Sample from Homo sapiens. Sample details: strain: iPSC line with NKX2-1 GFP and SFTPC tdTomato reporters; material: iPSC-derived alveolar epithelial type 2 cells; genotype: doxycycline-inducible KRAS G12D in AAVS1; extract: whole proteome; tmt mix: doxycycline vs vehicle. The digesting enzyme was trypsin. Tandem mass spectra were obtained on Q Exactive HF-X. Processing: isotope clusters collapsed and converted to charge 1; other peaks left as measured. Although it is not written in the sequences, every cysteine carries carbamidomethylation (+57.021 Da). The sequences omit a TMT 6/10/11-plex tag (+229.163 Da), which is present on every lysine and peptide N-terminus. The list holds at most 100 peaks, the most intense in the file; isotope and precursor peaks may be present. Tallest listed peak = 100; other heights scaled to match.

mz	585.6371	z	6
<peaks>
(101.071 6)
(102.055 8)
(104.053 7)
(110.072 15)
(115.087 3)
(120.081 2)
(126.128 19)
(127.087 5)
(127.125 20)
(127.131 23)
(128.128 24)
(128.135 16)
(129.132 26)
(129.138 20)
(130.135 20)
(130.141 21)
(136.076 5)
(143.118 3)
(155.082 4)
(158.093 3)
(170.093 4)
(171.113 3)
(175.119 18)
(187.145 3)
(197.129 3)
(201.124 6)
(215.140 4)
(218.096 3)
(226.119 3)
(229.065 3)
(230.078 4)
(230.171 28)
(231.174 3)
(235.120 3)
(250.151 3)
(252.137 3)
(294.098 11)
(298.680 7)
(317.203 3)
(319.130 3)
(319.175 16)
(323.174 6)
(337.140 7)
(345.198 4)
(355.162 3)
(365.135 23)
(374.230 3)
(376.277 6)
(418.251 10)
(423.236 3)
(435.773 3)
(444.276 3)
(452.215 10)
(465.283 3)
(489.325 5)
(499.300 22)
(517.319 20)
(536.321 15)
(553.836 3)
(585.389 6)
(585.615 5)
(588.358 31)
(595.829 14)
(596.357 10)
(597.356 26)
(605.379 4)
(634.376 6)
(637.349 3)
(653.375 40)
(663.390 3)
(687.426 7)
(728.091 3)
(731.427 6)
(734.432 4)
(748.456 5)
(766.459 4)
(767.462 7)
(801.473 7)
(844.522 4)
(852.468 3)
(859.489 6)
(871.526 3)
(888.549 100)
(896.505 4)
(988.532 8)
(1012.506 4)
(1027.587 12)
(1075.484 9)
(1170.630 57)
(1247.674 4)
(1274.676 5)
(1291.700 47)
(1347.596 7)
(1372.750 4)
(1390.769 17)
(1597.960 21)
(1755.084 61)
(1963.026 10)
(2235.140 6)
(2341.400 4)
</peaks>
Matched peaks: 175.12: y1, 888.55: y6, 1963.03: y15, 2235.14: y18, 317.20: b1, 418.25: b2, 517.32: b3, 588.36: b4, 687.43: b5, 801.47: b6, 1274.68: b10, 158.09: y1-NH3, 871.53: y6-NH3, 435.77: y6-H2O^2+, 489.33: a3, 101.07: imm. Q, 102.06: imm. E, 104.05: imm. M, 110.07: imm. H, 230.17: intact tag, 126.13: tag reporter, 127.13: tag reporter, 127.13: tag reporter, 128.13: tag reporter, 128.14: tag reporter, 129.13: tag reporter, 129.14: tag reporter, 130.14: tag reporter, 130.14: tag reporter, 231.17: intact tag M+1
Sequence: STVAVNMNDLGSQPHEDREPVDPTTKGR (confidence 0.90)
Modified residues: only the fixed ones
Formula: C141[13C]8H244N42[15N]2O51S
Error: +0.2 ppm
Matched intensity: 44%
Backbone bonds with an ion: 10 of 27
From protein: Inositol 1,4,5-trisphosphate-gated calcium channel ITPR3 (ITPR3, Q14573)
Position in protein: 1802-1829